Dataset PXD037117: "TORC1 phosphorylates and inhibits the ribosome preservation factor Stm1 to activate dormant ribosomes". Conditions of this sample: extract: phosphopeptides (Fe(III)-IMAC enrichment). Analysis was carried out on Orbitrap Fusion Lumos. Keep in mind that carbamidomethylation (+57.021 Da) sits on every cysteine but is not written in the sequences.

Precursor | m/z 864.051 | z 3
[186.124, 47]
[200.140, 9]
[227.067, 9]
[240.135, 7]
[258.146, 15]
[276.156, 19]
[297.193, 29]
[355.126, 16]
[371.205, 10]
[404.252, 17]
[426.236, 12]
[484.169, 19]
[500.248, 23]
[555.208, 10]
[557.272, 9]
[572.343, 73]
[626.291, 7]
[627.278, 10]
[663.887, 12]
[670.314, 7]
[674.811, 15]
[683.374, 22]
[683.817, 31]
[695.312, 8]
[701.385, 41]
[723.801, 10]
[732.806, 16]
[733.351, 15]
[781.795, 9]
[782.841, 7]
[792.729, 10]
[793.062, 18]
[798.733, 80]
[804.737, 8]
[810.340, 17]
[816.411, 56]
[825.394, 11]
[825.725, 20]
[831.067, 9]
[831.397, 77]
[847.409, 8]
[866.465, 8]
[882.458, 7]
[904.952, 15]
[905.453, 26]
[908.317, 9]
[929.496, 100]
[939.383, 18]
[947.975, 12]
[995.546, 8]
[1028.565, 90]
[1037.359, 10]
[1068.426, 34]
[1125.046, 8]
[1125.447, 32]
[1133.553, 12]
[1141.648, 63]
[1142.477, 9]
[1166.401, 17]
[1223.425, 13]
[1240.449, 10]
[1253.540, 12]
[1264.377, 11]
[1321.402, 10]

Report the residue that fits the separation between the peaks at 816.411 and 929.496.
Peak-to-peak difference 113.085; matches leucine or isoleucine (L/I), residue mass 113.084.

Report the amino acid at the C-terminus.
Lysine, written K.

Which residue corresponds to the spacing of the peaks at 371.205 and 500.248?
Observed difference: 129.043. Matching residue: glutamate (E). Residue mass: 129.043.

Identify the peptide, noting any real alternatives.
  KGNAEGS[+79.9663]S[+79.9663]DEEGKLVIDEPAKEK (confident)

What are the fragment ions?
186.124 b2
200.140 internal-AK
258.146 y2-H2O
276.156 y2
297.193 internal-PAK
371.205 b4
404.252 y3
426.236 internal-EPAK
500.248 b5
557.272 b6
572.343 y5
626.291 b7-H3PO4
663.887 y12²⁺
683.374 y6-H2O
701.385 y6
732.806 b14-H3PO4²⁺
781.795 b14²⁺
816.411 y7
831.397 precursor-H3PO4³⁺
908.317 b9-H3PO4
929.496 y8
1028.565 y9
1037.359 b10-H3PO4
1141.648 y10
1166.401 b11-H3PO4
1223.425 b12-H3PO4
1264.377 b11
1321.402 b12

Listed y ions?
y2, y3, y5, y6, y7, y8, y9, y10 and y12.

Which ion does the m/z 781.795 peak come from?
The annotation at m/z 781.795 is b14²⁺, which stands for the first 14 residues (KGNAEGSSDEEGKL), charge 2+.

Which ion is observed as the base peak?
The annotation at m/z 929.496 is y8, which stands for the last 8 residues (IDEPAKEK), charge 1+.